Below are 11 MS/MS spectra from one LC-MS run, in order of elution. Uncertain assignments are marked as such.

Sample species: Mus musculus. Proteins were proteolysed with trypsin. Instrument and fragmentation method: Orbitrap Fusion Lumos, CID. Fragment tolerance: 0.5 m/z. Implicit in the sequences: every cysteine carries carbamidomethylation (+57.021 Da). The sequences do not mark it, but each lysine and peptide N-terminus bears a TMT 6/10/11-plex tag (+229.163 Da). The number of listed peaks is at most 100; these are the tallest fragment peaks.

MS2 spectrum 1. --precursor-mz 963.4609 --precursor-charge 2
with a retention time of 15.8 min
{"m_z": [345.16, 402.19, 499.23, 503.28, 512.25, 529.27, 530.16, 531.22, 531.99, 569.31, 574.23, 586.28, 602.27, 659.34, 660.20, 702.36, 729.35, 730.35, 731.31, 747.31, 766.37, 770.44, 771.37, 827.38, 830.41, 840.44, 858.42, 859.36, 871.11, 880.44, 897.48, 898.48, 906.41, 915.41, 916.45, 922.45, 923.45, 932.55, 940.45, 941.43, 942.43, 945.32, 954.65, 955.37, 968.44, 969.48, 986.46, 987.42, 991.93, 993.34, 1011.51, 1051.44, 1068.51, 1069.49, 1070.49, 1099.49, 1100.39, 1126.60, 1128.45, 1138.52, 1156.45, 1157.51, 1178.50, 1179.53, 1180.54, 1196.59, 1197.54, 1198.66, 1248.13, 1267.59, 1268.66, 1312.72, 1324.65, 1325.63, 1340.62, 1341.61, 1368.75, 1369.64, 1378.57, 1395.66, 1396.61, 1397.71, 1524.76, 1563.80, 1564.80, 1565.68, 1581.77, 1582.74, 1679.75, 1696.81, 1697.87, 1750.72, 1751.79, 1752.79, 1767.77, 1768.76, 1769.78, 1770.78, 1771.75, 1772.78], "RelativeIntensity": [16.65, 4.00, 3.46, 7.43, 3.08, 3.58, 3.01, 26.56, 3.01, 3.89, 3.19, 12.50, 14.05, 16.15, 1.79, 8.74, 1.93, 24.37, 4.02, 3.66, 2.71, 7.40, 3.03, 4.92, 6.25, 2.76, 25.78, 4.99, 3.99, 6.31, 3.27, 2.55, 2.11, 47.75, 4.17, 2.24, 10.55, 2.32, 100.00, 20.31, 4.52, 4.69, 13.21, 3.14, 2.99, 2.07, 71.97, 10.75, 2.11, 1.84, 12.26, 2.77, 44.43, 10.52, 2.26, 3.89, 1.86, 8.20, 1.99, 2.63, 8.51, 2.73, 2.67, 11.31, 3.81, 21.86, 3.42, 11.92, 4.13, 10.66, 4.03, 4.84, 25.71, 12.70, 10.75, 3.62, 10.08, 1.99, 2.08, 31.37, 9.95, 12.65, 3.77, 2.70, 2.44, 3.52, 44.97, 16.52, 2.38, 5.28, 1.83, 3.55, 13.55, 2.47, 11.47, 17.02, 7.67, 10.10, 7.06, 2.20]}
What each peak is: y5+ (529.27) | y6+ (586.28) | y8+ (770.44) | y9+ (827.38) | y10+ (940.45) | y11+ (1011.51) | y12+ (1068.51) | y13+ (1196.59) | y14+ (1267.59) | y15+ (1324.65) | y16+ (1395.66) | y17+ (1524.76) | y18+ (1581.77) | b1+ (345.16) | b2+ (402.19) | b3+ (531.22) | b4+ (602.27) | b5+ (659.34) | b6+ (730.35) | b7+ (858.42) | b8+ (915.41) | b9+ (986.46) | b10+ (1099.49) | b11+ (1156.45) | b13+ (1340.62) | b14+ (1397.71) | b16+ (1565.68) | b18+ (1751.79) | y5-NH3+ (512.25) | y6-NH3+ (569.31) | y10-H2O+ (922.45) | y10-NH3+ (923.45) | y12-NH3+ (1051.44) | y13-H2O+ (1178.50) | y13-NH3+ (1179.53) | y16-NH3+ (1378.57) | y18-H2O+ (1563.80) | b7-H2O+ (840.44) | b8-H2O+ (897.48) | b9-H2O+ (968.44) | b11-H2O+ (1138.52) | a3+ (503.28) | a4+ (574.23) | a6+ (702.36) | a7+ (830.41) | a13+ (1312.72) | prec-H2O++ (954.65) | b5+ iso1 (660.20) | b6+ iso1 (731.31) | y8+ iso1 (771.37) | b7+ iso1 (859.36) | b8+ iso1 (916.45) | y10+ iso1 (941.43) | b9+ iso1 (987.42) | y12+ iso1 (1069.49) | b10+ iso1 (1100.39) | b11+ iso1 (1157.51) | y13-NH3+ iso1 (1180.54) | y13+ iso1 (1197.54) | y14+ iso1 (1268.66) | y15+ iso1 (1325.63) | b13+ iso1 (1341.61) | y16+ iso1 (1396.61) | y18-H2O+ iso1 (1564.80) | y18+ iso1 (1582.74) | b18+ iso1 (1752.79)
Putative IDs:
1. DGEAGAQGAP(+15.99)GP(+15.99)AGPAGER - 0.75
2. something unlisted - 0.25

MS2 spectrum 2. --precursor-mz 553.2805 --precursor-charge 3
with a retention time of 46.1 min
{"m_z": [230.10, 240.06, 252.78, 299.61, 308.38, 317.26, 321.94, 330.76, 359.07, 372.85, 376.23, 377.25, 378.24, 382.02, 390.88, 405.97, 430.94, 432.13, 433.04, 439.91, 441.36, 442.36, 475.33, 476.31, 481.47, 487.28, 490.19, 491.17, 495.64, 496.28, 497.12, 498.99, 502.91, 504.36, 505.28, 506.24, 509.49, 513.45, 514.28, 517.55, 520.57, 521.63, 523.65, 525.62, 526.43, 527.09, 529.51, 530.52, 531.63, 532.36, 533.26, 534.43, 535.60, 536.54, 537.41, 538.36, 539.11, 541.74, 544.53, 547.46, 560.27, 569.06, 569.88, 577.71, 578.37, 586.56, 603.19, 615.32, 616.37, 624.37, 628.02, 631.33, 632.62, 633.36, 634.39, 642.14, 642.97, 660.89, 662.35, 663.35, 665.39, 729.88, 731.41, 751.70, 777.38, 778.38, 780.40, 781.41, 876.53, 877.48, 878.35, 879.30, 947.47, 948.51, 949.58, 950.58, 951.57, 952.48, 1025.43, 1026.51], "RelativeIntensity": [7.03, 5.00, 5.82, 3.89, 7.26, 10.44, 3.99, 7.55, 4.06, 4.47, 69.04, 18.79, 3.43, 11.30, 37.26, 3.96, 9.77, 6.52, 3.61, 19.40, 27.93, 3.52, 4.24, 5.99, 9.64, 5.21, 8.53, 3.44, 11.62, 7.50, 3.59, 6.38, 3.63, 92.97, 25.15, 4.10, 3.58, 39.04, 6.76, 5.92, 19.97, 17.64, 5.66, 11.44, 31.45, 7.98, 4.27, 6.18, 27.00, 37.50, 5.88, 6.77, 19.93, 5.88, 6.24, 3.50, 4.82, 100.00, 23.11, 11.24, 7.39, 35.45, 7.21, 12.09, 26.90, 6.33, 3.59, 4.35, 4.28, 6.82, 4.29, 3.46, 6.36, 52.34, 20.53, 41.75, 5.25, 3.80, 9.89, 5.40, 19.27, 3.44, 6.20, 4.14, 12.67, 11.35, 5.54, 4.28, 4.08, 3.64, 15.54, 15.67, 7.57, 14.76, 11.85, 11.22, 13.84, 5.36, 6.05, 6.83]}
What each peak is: y1+ (376.23) | y2+ (504.36) | y3+ (633.36) | y3++ (317.26) | y4+ (780.40) | y4++ (390.88) | y5++ (441.36) | b3+ (662.35) | b4+ (777.38) | b5+ (878.35) | b5++ (439.91) | b6+ (1025.43) | b6++ (513.45) | b7++ (577.71) | b8++ (642.14) | b5-H2O++ (430.94) | b7-H2O++ (569.06) | prec-H2O+++ (547.46) | y1+ iso1 (377.25) | y2+ iso1 (505.28) | b3+ iso1 (663.35)
Putative IDs:
1. W(+3.99)NQDTM(+15.99)EQK - 0.85
2. something unlisted - 0.15
Mass error: +0.8 ppm
Intensity explained: 42%
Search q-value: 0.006
From protein: Splicing factor 1 (Sf1, Q64213)
Residues: 22-30
Residues whose order the peaks leave open: W1-Q3

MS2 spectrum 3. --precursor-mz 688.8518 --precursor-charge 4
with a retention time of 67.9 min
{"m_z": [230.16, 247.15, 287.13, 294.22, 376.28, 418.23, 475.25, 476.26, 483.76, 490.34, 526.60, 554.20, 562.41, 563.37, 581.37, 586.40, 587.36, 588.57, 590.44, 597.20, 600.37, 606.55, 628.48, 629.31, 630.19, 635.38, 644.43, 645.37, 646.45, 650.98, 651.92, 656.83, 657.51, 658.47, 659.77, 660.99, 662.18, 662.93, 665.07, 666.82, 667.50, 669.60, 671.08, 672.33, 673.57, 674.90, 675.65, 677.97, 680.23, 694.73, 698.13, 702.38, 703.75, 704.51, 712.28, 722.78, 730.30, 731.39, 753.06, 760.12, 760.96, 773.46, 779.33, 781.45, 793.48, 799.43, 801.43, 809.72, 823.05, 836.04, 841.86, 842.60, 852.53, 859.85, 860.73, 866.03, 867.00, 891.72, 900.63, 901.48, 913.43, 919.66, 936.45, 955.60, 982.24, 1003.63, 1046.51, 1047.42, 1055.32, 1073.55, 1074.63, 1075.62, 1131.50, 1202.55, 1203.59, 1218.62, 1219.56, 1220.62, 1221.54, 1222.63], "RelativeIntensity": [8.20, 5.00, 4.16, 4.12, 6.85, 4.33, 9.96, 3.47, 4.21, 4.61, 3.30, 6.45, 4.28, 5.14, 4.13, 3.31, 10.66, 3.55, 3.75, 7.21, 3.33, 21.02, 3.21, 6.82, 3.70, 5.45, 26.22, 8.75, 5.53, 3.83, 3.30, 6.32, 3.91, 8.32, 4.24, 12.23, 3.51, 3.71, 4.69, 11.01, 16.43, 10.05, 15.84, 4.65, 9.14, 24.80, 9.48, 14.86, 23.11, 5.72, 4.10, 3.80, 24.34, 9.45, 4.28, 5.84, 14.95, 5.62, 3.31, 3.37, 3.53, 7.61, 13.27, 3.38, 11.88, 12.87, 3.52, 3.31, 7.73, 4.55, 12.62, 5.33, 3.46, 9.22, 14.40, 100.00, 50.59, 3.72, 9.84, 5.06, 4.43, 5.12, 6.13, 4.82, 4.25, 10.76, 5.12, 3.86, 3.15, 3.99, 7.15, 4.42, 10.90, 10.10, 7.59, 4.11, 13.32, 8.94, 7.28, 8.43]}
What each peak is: y1+ (376.28) | y2+ (490.34) | y3+ (587.36) | y4+ (644.43) | y5+ (773.46) | y6+ (936.45) | y20+++ (779.33) | b1+ (287.13) | b2+ (418.23) | b3+ (475.25) | b5+ (629.31) | b6+ (730.30) | b9+ (955.60) | b12++ (673.57) | b16+++ (606.55) | b17+++ (660.99) | a7+ (799.43) | b3+ iso1 (476.26) | b5+ iso1 (630.19) | y4+ iso1 (645.37) | b6+ iso1 (731.39)
Putative IDs:
1. GMGPGTPAGYGR(+14.02)GREEYEGPNK - 0.50
2. GMGPGTPAGYGRGR(+14.02)EEYEGPNK - 0.25
3. something unlisted - 0.25
The doubt is over which residue is modified.

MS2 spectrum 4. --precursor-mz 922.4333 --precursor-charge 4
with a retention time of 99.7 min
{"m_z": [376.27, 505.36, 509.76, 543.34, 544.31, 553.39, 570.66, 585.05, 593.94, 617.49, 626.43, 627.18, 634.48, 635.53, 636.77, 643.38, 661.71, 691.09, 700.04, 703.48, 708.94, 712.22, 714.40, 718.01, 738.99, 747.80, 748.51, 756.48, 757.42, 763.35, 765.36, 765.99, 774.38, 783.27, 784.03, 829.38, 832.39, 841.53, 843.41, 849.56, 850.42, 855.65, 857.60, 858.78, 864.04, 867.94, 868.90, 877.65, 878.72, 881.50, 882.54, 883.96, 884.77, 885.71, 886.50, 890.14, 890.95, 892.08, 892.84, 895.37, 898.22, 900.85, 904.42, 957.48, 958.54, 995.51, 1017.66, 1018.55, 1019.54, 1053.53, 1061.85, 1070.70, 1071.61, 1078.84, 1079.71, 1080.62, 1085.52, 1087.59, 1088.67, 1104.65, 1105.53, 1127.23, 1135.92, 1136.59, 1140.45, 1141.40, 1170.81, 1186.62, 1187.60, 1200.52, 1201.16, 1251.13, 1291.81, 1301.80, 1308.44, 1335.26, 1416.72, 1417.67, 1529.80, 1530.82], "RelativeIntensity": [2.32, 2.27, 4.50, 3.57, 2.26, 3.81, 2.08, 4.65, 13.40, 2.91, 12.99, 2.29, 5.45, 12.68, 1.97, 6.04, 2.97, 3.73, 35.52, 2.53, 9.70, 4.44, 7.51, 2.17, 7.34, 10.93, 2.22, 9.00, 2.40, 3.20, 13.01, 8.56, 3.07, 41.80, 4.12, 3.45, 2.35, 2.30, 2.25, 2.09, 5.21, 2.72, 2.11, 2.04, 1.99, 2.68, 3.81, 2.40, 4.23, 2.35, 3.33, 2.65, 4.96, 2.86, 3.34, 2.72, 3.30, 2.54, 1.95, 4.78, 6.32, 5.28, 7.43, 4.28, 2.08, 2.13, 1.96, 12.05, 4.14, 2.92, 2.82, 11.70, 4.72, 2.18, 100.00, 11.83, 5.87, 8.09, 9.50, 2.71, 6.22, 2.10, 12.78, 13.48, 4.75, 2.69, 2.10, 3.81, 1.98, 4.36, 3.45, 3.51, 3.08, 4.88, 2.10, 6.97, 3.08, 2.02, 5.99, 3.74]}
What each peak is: y1+ (376.27) | y2+ (505.36) | y3+ (634.48) | y4+ (763.35) | y5+ (850.42) | y7+ (1018.55) | y8+ (1105.53) | y16++ (995.51) | y18++ (1079.71) | y19++ (1135.92) | y20++ (1200.52) | y21++ (1251.13) | y22++ (1301.80) | b4+ (643.38) | b5+ (714.40) | b6+ (829.38) | b7+ (957.48) | b8+ (1085.52) | b9+ (1186.62) | b9++ (593.94) | b11+ (1416.72) | b11++ (708.94) | b12+ (1529.80) | b12++ (765.36) | y5-H2O+ (832.39) | y8-H2O+ (1087.59) | y8-NH3+ (1088.67) | y18-H2O++ (1070.70) | b4-NH3+ (626.43) | b11-H2O++ (700.04) | b7+ iso1 (958.54) | y7+ iso1 (1019.54) | b9+ iso1 (1187.60) | b11+ iso1 (1417.67) | b12+ iso1 (1530.82)
Putative IDs:
1. QADVADQQTTELPAEN(-17.03)GETENQSPASEEEK - 0.60
2. QADVADQQTTELPAENGETEN(-17.03)QSPASEEEK - 0.10
3. something unlisted - 0.30
The doubt is over which residue is modified.

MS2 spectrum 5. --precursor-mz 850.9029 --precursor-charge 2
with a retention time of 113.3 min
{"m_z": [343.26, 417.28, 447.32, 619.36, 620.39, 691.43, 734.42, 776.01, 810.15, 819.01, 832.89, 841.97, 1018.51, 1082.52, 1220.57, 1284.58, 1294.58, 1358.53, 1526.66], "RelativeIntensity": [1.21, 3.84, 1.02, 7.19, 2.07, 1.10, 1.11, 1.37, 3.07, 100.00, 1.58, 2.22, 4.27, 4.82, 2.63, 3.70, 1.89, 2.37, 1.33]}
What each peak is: y3+ (417.28) | y5+ (619.36) | y11+ (1358.53) | b1+ (343.26) | b3+ (620.39) | b4+ (691.43) | b7+ (1082.52) | b9+ (1284.58) | b11+ (1526.66) | prec-H2O++ (841.97)
Putative IDs:
1. ISW(+3.99)AM(+15.99)EDSDLER - 0.85
2. something unlisted - 0.15
Mass error: -0.8 ppm
Intensity explained: 20%
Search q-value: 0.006
From protein: Phytanoyl-CoA hydroxylase-interacting protein (Phyhip, Q8K0S0)
Residues: 22-33
Residues whose order the peaks leave open: S2-W3, M5-D7, S8-D9, L10-E11

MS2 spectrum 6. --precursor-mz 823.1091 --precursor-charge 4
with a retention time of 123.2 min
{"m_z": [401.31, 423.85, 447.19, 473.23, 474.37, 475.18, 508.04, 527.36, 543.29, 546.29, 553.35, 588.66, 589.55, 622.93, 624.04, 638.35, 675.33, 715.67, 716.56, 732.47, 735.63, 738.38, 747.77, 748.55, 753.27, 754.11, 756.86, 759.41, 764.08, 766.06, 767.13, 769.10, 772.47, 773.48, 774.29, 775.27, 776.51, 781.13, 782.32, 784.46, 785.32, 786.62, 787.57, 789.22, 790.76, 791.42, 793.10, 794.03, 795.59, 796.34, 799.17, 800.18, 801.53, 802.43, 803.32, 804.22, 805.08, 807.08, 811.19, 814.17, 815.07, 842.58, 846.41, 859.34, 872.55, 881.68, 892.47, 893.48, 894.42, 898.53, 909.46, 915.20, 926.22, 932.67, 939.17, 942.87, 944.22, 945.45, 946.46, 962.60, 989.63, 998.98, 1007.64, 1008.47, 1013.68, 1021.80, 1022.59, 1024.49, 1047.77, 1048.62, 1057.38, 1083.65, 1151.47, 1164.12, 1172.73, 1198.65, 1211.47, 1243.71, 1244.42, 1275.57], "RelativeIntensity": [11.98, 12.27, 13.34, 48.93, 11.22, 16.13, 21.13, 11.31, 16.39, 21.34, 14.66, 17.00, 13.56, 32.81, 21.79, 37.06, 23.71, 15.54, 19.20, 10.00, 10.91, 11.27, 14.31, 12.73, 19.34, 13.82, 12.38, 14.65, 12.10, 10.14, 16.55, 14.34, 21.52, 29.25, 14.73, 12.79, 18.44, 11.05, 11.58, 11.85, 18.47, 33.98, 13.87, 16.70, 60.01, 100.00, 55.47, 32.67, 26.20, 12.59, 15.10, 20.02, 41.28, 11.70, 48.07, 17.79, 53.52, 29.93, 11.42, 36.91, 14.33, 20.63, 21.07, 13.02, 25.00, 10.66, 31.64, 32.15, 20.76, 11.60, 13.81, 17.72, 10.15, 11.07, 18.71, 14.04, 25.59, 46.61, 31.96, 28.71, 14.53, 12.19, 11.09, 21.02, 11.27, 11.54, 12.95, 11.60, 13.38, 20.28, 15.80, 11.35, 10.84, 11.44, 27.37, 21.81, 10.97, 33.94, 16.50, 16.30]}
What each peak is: y4+ (475.18) | y5+ (546.29) | y6+ (675.33) | y7+ (803.32) | y16++ (942.87) | y17++ (1007.64) | y20++ (1172.73) | b6+ (846.41) | b7+ (945.45) | b10+ (1275.57) | b14++ (898.53) | b20++ (1243.71) | y7+ iso1 (804.22) | b7+ iso1 (946.46)
Putative IDs:
1. EAEESAVCAVEDM(+15.99)ECSDTQVQEAAQTR picked at isotope +1 - 0.90
Intensity explained: 16%
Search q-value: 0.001
From protein: Serine/threonine-protein kinase VRK1 (Vrk1, Q80X41)
Residues: 361-387
Residues whose order the peaks leave open: E1-A6, C8-V10, D12-E14, C15-V20, A24-R27

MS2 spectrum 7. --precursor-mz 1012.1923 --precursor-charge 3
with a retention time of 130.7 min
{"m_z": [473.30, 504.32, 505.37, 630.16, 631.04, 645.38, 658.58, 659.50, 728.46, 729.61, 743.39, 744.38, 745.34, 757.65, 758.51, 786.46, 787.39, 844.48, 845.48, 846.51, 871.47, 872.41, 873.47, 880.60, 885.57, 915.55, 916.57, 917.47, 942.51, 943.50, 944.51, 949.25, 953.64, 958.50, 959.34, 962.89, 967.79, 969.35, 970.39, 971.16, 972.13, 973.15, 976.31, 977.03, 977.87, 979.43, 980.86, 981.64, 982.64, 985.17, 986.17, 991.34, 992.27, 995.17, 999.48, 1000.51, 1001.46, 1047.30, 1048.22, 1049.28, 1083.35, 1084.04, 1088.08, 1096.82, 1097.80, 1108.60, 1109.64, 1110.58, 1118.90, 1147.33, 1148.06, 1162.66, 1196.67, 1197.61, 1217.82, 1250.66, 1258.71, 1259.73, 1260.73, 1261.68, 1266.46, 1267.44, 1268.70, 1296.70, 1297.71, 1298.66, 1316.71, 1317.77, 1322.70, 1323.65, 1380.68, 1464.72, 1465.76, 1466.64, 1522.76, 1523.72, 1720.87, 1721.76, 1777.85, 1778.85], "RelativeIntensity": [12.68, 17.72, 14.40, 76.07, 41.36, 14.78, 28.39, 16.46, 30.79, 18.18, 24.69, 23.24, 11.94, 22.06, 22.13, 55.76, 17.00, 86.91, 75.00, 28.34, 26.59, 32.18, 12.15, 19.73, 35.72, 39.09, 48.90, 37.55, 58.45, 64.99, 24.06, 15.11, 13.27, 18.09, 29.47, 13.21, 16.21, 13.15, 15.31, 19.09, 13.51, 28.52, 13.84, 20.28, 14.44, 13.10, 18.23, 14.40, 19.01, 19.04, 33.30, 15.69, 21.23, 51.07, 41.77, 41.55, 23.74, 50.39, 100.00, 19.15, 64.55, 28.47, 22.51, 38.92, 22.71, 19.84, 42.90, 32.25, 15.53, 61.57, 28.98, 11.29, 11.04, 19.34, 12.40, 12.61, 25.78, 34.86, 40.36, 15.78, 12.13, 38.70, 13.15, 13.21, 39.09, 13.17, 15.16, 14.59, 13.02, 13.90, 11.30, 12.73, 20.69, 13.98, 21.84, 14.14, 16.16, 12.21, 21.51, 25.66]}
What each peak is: y3+ (504.32) | y7+ (844.48) | y11+ (1258.71) | y12++ (658.58) | y21++ (1047.30) | b6+ (743.39) | b8+ (871.47) | b9+ (942.51) | b10+ (999.48) | b15+ (1464.72) | y12-H2O+ (1297.71) | b21-H2O++ (985.17) | b13+ or b27++ (1266.46)
Putative IDs:
1. GNDGAVGAAGPP(+15.99)GPTGPTGPP(+15.99)GFP(+15.99)GAVGAK - 0.55
2. GNDGAVGAAGPPGP(+15.99)TGPTGPP(+15.99)GFP(+15.99)GAVGAK - 0.10
3. something unlisted - 0.35
The doubt is over which residue is modified.

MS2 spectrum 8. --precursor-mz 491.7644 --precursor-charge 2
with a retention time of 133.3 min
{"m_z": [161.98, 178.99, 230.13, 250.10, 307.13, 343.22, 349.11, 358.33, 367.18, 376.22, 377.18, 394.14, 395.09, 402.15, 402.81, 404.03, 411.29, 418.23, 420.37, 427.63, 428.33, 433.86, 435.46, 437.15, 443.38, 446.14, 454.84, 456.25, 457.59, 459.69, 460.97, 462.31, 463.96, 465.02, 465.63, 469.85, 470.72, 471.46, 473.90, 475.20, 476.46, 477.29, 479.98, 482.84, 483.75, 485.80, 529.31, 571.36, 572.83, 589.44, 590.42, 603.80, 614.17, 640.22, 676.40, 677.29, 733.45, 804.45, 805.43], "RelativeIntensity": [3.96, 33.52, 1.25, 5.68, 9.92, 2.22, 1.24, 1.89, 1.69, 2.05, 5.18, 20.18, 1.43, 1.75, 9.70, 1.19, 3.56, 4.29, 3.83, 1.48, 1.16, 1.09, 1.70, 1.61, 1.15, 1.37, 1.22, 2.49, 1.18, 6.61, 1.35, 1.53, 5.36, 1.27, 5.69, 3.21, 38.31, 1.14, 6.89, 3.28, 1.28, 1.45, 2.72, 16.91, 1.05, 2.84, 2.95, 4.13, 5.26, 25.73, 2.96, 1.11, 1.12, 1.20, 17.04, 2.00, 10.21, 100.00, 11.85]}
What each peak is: y1+ (178.99) | y2+ (250.10) | y3+ (307.13) | y4+ (394.14) | b1+ (343.22) | b3+ (589.44) | b4+ (676.40) | b5+ (733.45) | b6+ (804.45) | y1-NH3+ (161.98) | y4-H2O+ (376.22) | y5-H2O+ (475.20) | b3-H2O+ (571.36) | prec-H2O++ (482.84) | y4+ iso1 (395.09) | b3+ iso1 (590.42) | b4+ iso1 (677.29) | b6+ iso1 (805.43)
Putative IDs:
1. LFVSGAC - 0.98
Mass error: -1.4 ppm
Intensity explained: 66%
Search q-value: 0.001
From protein: Guanine nucleotide-binding protein G(I)/G(S)/G(T) subunit beta-1 (Gnb1, P62874)
Residues: 198-204
Residues whose order the peaks leave open: F2-V3

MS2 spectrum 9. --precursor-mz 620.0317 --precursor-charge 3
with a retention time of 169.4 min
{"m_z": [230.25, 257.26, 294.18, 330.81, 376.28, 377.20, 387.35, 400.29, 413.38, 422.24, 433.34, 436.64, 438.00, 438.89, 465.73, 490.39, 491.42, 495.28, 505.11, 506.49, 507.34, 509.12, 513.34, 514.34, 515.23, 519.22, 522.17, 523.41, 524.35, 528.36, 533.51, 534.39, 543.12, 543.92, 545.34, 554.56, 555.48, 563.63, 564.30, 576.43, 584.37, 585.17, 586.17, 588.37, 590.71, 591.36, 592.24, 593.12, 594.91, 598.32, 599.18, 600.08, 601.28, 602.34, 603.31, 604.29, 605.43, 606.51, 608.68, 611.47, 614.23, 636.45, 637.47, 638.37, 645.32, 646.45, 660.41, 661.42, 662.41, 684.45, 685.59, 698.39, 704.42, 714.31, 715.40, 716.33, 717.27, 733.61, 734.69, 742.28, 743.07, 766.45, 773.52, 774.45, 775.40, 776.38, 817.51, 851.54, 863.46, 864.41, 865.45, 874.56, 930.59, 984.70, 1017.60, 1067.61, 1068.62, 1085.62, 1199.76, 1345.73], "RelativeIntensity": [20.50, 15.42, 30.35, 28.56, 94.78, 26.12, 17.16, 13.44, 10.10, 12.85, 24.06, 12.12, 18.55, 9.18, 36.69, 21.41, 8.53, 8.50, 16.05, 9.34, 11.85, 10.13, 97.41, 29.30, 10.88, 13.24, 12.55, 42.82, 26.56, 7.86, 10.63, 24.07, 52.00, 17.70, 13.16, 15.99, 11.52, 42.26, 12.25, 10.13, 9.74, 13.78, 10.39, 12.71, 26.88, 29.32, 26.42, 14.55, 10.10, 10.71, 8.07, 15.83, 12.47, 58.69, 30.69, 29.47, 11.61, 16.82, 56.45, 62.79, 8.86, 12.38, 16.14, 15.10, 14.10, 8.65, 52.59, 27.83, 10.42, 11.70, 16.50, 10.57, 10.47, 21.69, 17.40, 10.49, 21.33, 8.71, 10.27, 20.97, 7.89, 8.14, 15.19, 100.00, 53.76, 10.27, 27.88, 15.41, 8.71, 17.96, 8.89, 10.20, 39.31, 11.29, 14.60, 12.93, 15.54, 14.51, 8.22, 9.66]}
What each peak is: y1+ (376.28) | y2+ (513.34) | y3+ (660.41) | y4+ (773.52) | y5+ (874.56) | b4+ (645.32) | b5+ (774.45) | b7+ (984.70) | b8+ (1085.62) | b9++ (600.08) | b10+ (1345.73) | y7++ or b8++ (543.12) | prec-H2O+++ (614.23) | y1+ iso1 (377.20) | y3+ iso1 (661.42) | b5+ iso1 (775.40)
Putative IDs:
1. SNTIEPLTLFHK - 0.99
Mass error: -1.8 ppm
Intensity explained: 29%
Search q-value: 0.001
From protein: Microtubule-associated protein 1A (Map1a, Q9QYR6)
Residues: 181-192
Residues whose order the peaks leave open: S1-I4, P6-L7

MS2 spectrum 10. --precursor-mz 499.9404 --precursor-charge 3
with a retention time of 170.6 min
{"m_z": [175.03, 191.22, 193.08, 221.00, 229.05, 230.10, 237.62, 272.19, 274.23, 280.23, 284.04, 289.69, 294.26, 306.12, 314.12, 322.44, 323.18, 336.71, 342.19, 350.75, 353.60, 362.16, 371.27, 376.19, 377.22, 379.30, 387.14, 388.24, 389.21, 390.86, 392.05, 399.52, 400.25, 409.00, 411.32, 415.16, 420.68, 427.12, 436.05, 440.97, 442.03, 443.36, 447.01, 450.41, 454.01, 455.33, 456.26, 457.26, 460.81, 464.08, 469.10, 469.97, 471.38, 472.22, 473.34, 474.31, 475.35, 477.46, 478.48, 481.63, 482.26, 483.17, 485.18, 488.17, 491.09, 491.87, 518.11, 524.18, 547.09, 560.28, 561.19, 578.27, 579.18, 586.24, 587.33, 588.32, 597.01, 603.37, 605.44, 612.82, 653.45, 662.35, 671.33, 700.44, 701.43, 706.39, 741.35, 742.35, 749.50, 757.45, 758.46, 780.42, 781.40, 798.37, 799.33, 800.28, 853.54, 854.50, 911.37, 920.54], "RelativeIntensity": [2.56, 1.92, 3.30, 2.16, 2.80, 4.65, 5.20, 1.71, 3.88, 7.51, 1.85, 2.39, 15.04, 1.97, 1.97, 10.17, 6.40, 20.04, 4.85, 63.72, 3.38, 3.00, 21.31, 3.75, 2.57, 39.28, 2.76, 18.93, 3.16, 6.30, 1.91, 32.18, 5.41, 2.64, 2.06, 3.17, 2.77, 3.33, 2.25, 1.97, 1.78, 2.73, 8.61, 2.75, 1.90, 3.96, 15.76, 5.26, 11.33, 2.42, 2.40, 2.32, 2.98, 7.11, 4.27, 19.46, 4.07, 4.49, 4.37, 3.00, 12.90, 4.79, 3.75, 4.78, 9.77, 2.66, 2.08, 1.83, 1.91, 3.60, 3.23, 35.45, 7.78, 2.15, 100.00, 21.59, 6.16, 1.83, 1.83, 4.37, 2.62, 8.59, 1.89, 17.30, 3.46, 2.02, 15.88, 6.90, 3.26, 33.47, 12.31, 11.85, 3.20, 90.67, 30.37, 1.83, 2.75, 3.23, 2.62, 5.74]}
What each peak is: y1+ (175.03) | y2+ (274.23) | y3+ (388.24) | y4+ (578.27) | y5+ (741.35) | y6+ (798.37) | y6++ (399.52) | b2+ (474.31) | b3+ (587.33) | b3++ (294.26) | b4+ (700.44) | b4++ (350.75) | b5+ (757.45) | b5++ (379.30) | b6+ (920.54) | b6++ (460.81) | b9++ (662.35) | y4-H2O+ (560.28) | y5++ or y3-NH3+ (371.27) | y7++ or b2-H2O+ (456.26) | y3+ iso1 (389.21) | b2+ iso1 (475.35) | y4+ iso1 (579.18) | b3+ iso1 (588.32) | b4+ iso1 (701.43) | y5+ iso1 (742.35) | b5+ iso1 (758.46) | y6+ iso1 (799.33)
Putative IDs:
1. PM(+15.99)ILGYW(+3.99)NVR - 0.70
2. P(+15.99)MILGYW(+3.99)NVR - 0.15
The doubt is over which residue is modified.
From protein: Glutathione S-transferase Mu 1 (Gstm1, P10649)
Residues: 2-11

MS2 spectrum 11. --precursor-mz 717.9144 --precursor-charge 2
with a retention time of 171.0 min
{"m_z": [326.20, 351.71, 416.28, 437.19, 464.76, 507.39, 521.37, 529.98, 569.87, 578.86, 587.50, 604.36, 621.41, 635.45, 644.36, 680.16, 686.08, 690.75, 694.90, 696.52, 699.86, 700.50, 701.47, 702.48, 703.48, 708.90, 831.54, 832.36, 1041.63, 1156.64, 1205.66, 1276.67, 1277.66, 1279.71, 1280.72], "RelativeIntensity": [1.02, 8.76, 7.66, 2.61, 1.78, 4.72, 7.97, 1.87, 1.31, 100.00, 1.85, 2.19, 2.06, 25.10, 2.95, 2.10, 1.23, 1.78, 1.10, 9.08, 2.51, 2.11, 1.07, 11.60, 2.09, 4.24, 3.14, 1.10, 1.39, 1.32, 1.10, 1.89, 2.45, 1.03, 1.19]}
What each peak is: y4+ (507.39) | y5+ (604.36) | b1+ (587.50) | b2+ (702.48) | b3+ (831.54) | b5+ (1041.63) | b5++ (521.37) | b6+ (1156.64) | b6++ (578.86) | b7++ (635.45) | prec-H2O++ (708.90) | b2+ iso1 (703.48) | b3+ iso1 (832.36)
Putative IDs:
1. KDEPIDLF - 0.99
Mass error: -2.0 ppm
Intensity explained: 74%
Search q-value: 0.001
From protein: T-complex protein 1 subunit zeta (Cct6a, P80317)
Residues: 182-189
Residues whose order the peaks leave open: none